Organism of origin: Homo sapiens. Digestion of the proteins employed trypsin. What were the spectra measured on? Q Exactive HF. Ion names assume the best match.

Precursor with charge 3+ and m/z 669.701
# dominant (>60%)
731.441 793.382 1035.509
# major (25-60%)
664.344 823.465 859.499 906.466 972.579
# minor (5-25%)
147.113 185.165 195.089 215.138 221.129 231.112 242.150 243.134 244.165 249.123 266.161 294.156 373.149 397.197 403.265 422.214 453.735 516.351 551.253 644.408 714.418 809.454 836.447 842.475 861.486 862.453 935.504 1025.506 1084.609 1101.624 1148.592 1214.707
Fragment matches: none made
Top candidate: no confident match